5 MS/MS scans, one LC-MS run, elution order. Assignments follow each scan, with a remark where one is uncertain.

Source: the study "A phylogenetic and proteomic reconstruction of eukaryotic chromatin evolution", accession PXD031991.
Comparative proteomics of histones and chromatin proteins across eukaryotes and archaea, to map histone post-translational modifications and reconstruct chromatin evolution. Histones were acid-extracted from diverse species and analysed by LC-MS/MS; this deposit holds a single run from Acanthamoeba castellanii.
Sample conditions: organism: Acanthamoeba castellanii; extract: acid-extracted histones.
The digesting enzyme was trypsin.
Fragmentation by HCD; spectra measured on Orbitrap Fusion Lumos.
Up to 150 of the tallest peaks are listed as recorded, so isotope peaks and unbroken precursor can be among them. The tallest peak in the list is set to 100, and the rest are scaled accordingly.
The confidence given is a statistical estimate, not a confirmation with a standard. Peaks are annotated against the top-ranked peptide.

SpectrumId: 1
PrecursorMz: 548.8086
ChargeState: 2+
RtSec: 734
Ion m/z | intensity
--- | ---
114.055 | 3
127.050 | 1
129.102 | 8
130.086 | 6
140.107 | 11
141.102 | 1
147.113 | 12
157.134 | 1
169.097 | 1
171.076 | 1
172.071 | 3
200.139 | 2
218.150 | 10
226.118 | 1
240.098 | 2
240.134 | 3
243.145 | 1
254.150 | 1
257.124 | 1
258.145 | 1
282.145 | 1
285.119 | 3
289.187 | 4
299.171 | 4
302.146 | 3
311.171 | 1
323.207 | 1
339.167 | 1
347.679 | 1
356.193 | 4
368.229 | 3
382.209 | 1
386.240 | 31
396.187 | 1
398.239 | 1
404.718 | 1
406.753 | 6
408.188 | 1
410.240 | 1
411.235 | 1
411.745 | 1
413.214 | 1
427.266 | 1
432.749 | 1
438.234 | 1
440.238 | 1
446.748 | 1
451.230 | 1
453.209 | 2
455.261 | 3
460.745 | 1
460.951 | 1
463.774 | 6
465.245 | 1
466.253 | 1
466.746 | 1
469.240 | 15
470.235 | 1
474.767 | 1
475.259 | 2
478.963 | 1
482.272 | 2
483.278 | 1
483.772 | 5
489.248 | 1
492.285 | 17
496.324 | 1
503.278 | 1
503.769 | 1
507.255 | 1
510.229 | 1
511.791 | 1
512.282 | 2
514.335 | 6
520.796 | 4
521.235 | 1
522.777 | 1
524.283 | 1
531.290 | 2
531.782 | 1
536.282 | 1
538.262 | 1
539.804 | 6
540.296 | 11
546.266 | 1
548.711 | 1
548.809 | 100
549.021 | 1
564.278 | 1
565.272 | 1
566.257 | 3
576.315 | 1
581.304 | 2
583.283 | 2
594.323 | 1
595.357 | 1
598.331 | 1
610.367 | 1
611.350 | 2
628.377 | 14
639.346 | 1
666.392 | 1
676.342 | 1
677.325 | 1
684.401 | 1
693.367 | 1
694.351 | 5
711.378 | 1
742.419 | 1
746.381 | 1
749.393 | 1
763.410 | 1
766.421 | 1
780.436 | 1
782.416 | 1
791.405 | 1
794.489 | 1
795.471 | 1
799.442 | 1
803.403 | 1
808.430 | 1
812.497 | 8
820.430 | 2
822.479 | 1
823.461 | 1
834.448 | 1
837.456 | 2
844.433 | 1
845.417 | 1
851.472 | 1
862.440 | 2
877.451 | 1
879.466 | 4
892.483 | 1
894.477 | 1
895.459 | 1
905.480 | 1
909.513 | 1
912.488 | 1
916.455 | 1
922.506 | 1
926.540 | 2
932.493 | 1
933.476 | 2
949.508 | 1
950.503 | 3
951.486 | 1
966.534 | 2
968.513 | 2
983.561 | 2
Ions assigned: no assignments
Call: no peptide assigned

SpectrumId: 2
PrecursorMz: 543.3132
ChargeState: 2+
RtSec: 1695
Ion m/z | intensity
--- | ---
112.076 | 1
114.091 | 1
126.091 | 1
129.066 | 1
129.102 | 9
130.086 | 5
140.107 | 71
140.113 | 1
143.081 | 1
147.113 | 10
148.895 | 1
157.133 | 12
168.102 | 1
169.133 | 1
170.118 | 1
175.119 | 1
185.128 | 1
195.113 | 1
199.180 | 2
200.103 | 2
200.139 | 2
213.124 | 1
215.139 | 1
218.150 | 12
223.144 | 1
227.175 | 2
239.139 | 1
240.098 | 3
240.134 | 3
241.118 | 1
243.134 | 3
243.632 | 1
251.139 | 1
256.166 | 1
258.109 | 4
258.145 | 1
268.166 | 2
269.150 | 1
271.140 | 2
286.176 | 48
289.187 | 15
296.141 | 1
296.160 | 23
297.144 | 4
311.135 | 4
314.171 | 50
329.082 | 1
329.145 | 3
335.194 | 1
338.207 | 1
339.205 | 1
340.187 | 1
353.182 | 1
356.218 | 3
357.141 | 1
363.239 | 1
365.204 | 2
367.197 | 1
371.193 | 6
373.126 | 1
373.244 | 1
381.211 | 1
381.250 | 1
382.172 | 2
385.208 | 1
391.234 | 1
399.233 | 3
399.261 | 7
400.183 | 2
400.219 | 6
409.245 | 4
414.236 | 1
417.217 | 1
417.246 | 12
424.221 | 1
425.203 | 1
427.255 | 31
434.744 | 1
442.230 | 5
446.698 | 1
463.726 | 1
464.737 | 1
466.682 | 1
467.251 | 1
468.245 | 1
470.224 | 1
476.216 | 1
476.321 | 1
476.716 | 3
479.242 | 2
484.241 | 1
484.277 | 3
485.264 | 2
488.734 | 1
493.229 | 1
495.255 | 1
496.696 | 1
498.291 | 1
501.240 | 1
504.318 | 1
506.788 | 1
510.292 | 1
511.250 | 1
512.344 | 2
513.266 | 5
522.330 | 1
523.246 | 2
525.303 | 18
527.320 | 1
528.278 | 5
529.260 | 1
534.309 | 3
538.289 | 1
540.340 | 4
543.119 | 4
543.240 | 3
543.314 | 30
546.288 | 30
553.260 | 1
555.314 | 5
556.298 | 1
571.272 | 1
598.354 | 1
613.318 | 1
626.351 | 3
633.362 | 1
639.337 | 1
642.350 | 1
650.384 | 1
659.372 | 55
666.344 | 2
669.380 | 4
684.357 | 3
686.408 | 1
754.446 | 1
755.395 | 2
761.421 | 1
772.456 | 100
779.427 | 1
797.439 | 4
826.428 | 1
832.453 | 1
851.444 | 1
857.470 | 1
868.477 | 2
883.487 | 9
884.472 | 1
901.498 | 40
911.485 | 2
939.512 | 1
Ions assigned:
129.102,y_1-18
130.086,y_1-17
143.081,AA internal
147.113,y_1
157.133,a_1
199.180,II-28 internal
200.103,QA internal
200.139,y_2-18
215.139,EI-28 internal
218.150,y_2
227.175,II internal
240.098,EQ-18 internal
243.134,EI internal
258.109,EQ internal
271.140,QAA internal
286.176,a_2
289.187,y_3
296.160,b_2-18
297.144,b_2-17
311.135,EQA-18 internal
314.171,b_2
329.145,EQA internal
335.194,b_5(2+)
338.207,EII-18 internal
353.182,IEQ-18 internal
356.218,EII internal
371.193,IEQ internal
399.233,y_4-18
399.261,a_3
400.183,EQAA internal
400.219,y_4-17
409.245,b_3-18
417.246,y_4
427.255,b_3
434.744,b_7(2+)
442.230,IEQA internal
484.277,IIEQ internal
485.264,EIIE internal
512.344,a_4
522.330,b_4-18
528.278,y_5-18
529.260,y_5-17
534.309,precursor-18(2+)
540.340,b_4
543.314,precursor(2+)
546.288,y_5
642.350,y_6-17
659.372,y_6
669.380,b_5
754.446,y_7-18
772.456,y_7
779.427,b_6-18
797.439,b_6
851.444,b_7-17
868.477,b_7
883.487,y_8-18
884.472,y_8-17
901.498,y_8
939.512,b_8
Call: K(+56.03)EIIEQAAK - fairly high, 90%

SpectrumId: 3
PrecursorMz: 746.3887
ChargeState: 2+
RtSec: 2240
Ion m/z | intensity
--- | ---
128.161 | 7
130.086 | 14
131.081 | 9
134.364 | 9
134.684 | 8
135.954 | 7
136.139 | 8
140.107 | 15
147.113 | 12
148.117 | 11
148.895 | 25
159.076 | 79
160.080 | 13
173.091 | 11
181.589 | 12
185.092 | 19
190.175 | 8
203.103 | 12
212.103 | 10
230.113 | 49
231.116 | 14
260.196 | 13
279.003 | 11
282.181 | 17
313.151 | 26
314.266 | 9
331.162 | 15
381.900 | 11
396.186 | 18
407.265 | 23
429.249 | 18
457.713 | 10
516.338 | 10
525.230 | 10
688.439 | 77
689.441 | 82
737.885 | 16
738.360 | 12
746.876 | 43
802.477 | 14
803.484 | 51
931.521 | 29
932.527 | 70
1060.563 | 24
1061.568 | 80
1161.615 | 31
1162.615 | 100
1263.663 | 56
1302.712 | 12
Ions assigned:
130.086,y_1-17
131.081,a_2
147.113,y_1
159.076,b_2
160.080,b_2 M+1
212.103,b_3-18
230.113,b_3
231.116,b_3 M+1
260.196,y_2
313.151,b_4-18
331.162,b_4
407.265,y_3
429.249,PK(+56.03)F internal
688.439,y_5
802.477,y_6
931.521,y_7
1060.563,y_8
1161.615,y_9
Call: TGATTEENPK(+56.03)FLK - fairly high, 90%

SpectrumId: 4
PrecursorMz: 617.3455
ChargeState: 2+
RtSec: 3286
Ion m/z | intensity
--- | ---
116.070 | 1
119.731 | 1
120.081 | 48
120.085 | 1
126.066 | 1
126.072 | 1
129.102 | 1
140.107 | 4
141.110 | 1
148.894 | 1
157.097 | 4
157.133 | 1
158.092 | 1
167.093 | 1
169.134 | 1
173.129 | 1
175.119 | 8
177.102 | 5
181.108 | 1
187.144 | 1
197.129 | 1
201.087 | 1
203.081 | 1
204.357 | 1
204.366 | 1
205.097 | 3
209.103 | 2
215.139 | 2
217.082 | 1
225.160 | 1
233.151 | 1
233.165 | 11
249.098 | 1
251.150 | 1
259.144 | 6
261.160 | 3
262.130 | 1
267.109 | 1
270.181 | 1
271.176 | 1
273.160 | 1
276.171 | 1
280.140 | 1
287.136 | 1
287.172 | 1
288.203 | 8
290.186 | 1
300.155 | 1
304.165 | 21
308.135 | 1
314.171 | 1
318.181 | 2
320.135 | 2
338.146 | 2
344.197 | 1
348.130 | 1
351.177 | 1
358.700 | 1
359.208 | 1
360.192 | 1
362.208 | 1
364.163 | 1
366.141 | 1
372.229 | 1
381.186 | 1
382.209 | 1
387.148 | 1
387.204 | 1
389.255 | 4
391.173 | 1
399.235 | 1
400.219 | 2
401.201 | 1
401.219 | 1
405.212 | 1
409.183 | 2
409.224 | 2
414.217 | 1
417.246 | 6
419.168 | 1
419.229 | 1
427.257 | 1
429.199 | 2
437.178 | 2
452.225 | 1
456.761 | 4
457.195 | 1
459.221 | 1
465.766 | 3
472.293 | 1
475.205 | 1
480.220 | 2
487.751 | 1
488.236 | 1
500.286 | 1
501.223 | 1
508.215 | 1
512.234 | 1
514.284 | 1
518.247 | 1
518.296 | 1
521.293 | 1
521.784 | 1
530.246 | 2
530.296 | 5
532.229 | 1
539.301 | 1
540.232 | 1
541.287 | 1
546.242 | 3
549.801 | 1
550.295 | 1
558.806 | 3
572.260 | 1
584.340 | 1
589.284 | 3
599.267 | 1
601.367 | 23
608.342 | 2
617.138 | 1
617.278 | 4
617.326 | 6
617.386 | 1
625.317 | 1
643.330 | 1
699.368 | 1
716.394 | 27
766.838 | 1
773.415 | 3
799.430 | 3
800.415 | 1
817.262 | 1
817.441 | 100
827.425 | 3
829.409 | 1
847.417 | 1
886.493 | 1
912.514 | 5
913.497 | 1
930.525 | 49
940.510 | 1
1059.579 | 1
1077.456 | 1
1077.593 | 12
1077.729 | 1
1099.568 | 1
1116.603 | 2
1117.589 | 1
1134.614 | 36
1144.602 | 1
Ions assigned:
120.081,Imm-F
129.102,a_2
157.097,b_2
158.092,y_1-17
175.119,y_1
177.102,GF-28 internal
187.144,LT-28 internal
197.129,LT-18 internal
205.097,GF internal
215.139,LT internal
217.082,TD internal
233.165,FL-28 internal
261.160,FL internal
271.176,y_2-17
276.171,a_3
288.203,y_2
300.155,DK(+56.03) internal
304.165,b_3
314.171,K(+56.03)E internal
318.181,GFL internal
344.197,FLT-18 internal
358.700,y_5(2+)
362.208,FLT internal
389.255,a_4
399.235,b_4-18
400.219,y_3-17
401.201,TDK(+56.03) internal
401.219,y_3-17 M+1
409.224,b_7(2+)
417.246,b_4
419.229,GFLT internal
427.257,K(+56.03)EL internal
429.199,DK(+56.03)E internal
456.761,y_7-18(2+)
465.766,y_7(2+)
500.286,b_5-18
514.284,LTDK(+56.03) internal
518.296,b_5
530.246,TDK(+56.03)E internal
539.301,y_8(2+)
558.806,y_9-18(2+)
584.340,y_4-17
601.367,y_4
608.342,precursor-18(2+)
699.368,y_5-17
716.394,y_5
799.430,b_7-18
800.415,b_7-17
817.441,b_7
912.514,y_7-18
913.497,y_7-17
930.525,y_7
1059.579,b_9
1077.593,y_8
1116.603,y_9-18
1117.589,y_9-17
1134.614,y_9
Call: VGFLTDK(+56.03)ELR - fairly high, 90%

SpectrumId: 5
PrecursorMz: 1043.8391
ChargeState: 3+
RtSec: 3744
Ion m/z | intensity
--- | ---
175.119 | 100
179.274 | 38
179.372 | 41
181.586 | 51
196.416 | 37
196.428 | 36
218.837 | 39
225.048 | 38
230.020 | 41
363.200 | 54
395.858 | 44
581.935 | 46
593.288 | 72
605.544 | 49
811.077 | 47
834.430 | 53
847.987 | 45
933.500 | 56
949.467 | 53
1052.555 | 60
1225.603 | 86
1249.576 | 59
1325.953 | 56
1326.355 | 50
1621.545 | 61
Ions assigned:
175.119,y_1
363.200,y_3
593.288,y_5
834.430,y_7
933.500,y_8
1225.603,y_10
Call: GSGGFGGSYGPK(+56.03)PVETGK(+56.03)EYEVQITETSR - very low, 35%